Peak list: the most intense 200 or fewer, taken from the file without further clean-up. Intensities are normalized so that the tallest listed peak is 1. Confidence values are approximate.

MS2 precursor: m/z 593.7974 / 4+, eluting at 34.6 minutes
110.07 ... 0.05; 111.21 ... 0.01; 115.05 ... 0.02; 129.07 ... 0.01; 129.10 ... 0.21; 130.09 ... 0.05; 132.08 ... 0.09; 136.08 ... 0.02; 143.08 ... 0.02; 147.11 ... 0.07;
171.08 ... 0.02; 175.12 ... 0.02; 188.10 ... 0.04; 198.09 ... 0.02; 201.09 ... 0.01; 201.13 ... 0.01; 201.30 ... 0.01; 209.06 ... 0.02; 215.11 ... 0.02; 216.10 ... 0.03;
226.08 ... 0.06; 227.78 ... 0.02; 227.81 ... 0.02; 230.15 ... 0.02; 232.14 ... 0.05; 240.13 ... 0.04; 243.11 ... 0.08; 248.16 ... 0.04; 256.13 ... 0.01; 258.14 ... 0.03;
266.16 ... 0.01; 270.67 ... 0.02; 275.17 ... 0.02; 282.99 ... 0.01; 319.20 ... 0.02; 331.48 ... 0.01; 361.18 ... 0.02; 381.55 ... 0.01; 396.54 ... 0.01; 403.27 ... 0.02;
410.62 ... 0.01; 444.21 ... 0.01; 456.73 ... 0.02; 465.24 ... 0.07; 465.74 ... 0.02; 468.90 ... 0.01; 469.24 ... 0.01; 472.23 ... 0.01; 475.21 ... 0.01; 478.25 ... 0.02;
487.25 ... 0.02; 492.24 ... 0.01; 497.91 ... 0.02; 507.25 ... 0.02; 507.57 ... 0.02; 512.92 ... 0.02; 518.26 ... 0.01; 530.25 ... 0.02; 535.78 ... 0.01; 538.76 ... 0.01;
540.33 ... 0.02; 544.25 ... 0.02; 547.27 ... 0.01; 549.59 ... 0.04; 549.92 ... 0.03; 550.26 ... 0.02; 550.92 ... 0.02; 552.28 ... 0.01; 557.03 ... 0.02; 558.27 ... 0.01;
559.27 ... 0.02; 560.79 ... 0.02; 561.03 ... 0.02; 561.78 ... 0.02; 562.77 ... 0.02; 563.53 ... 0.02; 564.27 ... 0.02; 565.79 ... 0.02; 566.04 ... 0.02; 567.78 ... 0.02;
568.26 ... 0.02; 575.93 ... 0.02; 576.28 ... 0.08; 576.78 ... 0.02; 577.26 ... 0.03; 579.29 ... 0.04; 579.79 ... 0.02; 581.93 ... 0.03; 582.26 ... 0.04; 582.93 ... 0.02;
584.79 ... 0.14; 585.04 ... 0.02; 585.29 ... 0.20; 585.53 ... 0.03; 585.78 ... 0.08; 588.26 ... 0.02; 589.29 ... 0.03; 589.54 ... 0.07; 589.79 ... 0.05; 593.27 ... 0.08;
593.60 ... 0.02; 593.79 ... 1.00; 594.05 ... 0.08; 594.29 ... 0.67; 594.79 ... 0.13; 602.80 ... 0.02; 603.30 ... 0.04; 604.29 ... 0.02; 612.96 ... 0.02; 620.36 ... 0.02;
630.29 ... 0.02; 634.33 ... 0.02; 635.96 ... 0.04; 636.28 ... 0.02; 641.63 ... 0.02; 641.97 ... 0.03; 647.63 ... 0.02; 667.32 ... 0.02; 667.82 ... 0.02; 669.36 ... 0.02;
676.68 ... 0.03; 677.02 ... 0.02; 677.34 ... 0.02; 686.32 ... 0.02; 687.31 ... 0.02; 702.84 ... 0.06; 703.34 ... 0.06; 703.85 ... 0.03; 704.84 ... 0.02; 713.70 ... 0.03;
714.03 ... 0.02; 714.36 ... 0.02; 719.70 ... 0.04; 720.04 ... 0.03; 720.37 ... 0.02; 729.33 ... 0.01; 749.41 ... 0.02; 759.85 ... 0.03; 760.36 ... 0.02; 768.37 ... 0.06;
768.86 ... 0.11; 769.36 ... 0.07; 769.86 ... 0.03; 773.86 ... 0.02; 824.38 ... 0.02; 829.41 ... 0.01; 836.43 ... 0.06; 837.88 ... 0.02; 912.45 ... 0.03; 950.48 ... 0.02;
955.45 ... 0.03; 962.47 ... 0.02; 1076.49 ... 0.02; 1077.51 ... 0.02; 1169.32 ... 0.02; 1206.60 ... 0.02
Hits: {"NTEKDKGEQGKPSHSETSLATK": 0.99}
Modifications: none
Elemental formula: C97H162N30O39
Theoretical neutral mass: 2371.1615 Da
Precursor mass error: -0.4 ppm
Bond coverage: 14 of 21
Species: Mus musculus
Precursor neutral mass: 2371.160 Da
Fragment annotation:
110.07	immonium H
129.10	y1-H2O
130.09	y1-NH3
147.11	y1
188.10	a2
198.09	b2-H2O
216.10	b2
230.15	y2-H2O
248.16	y2
319.20	y3
478.25	y9-H2O²⁺
487.25	y9²⁺
512.92	b14³⁺
544.25	b10²⁺
579.29	y11²⁺
579.79	y11²⁺+i
588.26	b5
589.29	prec-H2O⁴⁺
589.54	prec-NH3⁴⁺
589.79	prec-NH3⁴⁺+i
593.79	prec⁴⁺
594.05	prec⁴⁺+i
620.36	y6
634.33	y12-H2O²⁺
647.63	b18³⁺
676.68	y19³⁺
677.02	y19³⁺+i
719.70	y20³⁺
720.04	y20³⁺+i
720.37	y20³⁺+2i
749.41	y7
768.86	b14²⁺
769.36	b14²⁺+i
769.86	b14²⁺+2i
836.43	y8
950.48	y18²⁺

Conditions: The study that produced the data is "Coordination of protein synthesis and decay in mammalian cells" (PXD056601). Sample organism: Mus musculus. The sample was digested using trypsin. The instrument in this experiment was Orbitrap Exploris 480; ions were fragmented by HCD.